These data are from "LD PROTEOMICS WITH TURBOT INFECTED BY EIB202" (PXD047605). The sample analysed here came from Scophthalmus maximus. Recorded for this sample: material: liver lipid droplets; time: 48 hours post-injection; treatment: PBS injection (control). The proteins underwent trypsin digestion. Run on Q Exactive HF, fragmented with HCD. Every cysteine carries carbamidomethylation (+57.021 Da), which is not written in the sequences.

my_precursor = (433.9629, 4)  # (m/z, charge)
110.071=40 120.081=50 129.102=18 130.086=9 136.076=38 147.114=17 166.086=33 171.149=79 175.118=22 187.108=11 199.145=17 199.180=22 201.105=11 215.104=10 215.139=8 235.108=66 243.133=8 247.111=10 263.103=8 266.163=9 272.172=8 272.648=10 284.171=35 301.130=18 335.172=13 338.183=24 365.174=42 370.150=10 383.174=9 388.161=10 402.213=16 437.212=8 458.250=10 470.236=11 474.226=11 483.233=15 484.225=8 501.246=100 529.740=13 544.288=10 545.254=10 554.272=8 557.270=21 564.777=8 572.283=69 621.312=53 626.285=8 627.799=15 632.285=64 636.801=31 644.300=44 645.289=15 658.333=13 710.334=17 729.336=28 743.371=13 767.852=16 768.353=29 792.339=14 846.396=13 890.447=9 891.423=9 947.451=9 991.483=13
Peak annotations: 171.149 -> a2; 120.081 -> Imm-F; 644.300 -> y6; 110.071 -> Imm-H; 284.171 -> y2; 636.801 -> y12(2+); 768.353 -> y14(2+) iso1; 557.270 -> y5; 129.102 -> y1-H2O; 199.145 -> b2; 147.114 -> y1; 710.334 -> y13(2+); 767.852 -> y14(2+); 627.799 -> y12-H2O(2+); 743.371 -> y7; 991.483 -> y9; 470.236 -> y4; 545.254 -> y15(3+); 890.447 -> y8; 130.086 -> y1-NH3; 266.163 -> y2-H2O; 626.285 -> y6-H2O; 564.777 -> y10(2+); 437.212 -> y8-NH3(2+)
Possible sequences:
1) VVDFGSHTFVSSADHK - 0.99
Chemical formula: C77H113N21O25
Calculated mass: 1731.8216 Da
Precursor mass error: +0.5 ppm
Measured neutral mass: 1731.822 Da
Likely interfering peptide: YHSLAPMYYR [z=3] - 175.118 -> y1; 301.130 -> b2; 338.183 -> y2; 388.161 -> b3; 501.246 -> b4; 572.283 -> b5; 632.285 -> y4; 729.336 -> y5